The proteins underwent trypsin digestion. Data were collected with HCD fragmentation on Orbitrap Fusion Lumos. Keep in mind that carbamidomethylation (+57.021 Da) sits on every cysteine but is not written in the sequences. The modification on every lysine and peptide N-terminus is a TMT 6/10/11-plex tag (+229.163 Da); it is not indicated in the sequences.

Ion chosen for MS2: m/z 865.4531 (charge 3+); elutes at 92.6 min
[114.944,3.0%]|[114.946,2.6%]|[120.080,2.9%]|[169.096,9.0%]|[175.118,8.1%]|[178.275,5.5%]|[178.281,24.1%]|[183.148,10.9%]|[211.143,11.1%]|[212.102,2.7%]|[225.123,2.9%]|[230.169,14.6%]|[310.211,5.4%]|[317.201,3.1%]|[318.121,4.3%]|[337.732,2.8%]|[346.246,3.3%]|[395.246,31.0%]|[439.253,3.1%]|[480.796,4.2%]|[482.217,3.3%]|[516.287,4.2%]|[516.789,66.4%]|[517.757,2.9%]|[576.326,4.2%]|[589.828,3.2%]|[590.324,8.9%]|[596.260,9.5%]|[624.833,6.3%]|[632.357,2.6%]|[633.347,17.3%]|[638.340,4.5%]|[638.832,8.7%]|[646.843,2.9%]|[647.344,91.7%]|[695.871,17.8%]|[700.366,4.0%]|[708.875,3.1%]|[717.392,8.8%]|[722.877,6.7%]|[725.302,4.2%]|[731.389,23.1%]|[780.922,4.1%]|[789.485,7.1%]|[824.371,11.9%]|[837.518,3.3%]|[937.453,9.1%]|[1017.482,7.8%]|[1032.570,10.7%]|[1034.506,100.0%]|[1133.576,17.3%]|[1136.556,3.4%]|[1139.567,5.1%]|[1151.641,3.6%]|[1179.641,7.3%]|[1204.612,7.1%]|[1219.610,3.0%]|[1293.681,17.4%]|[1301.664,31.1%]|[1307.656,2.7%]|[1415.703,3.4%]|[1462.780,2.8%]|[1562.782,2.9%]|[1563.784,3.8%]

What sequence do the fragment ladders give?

The uncharged mass of the precursor at m/z 865.4531 (3+) is 2593.337 Da.

Beginning at water plus a proton (19.018), read the y ions from the C-terminus:
y1 175.118: +156.100 = R
y3 482.217: +307.099 = possibly C(+57.02) + F (order not shown)
y4 596.260: +114.043 = N
y5 725.302: +129.042 = E
y6 824.371: +99.069 = V
y7 937.453: +113.082 = L/I
y8 1034.506: +97.053 = P
y9 1133.576: +99.070 = V
y10 1204.612: +71.036 = A
y11 1301.664: +97.052 = P
y12 1415.703: +114.039 = N
y13 1562.782: +147.079 = F
Last y -> MH+ (whole peptide): 1031.56 = an unread stretch

b series, N-terminal residue first, counted from a proton (1.007):
b1 317.201: +316.194 = S with the terminal +229.16
b3 789.485: +472.284 = possibly D + K(+229.16) (order not shown)
b5 1032.570: +243.085 = possibly D + Q, or E + N, or G + W (order not shown)
b6 1179.641: +147.071 = F
b7 1293.681: +114.040 = N

What the steps support is S[472.284 Da][243.085 Da]FNPAVPLVEN[307.099 Da]R; they leave the rest open. L is written for L/I.

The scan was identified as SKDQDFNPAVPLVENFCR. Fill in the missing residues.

K[+229.1629]D accounts for the 472.284 gap (calc. 472.285).
QD accounts for the 243.085 gap (calc. 243.086).
FC[+57.0215] accounts for the 307.099 gap (calc. 307.099).
Peptide mass: 2593.336 Da (calculated).

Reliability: very strong
Fragment ions: 175.118: y1 +R; 482.217: y3 +FC; 596.260: y4 +N; 725.302: y5 +E; 824.371: y6 +V; 937.453: y7 +L; 1034.506: y8 +P; 517.757: y8^2+; 1133.576: y9 +V; 1204.612: y10 +A; 1301.664: y11 +P; 1415.703: y12 +N; 1562.782: y13 +F; 1139.567: y17^2+; 317.201: b1 +S; 337.732: b2^2+ +K; 789.485: b3 +D; 395.246: b3^2+; 1032.570: b5 +QD; 516.789: b5^2+; 1179.641: b6 +F; 590.324: b6^2+; 1293.681: b7 +N; 647.344: b7^2+; 695.871: b8^2+ +P; 731.389: b9^2+ +A; 780.922: b10^2+ +V; 318.121: y2-17; 1017.482: y8-17; 638.340: b7-18^2+; 638.832: b7-17^2+; 722.877: b9-17^2+; 1151.641: a6; 169.096: int PA; 183.148: int PL-28; 211.143: int PL; 212.102: int NP; 310.211: int VPL; 439.253: int PLVE; 700.366: int PLVENF; 120.080: imm. F; 230.169: tag ion; 1563.784: y13 isotope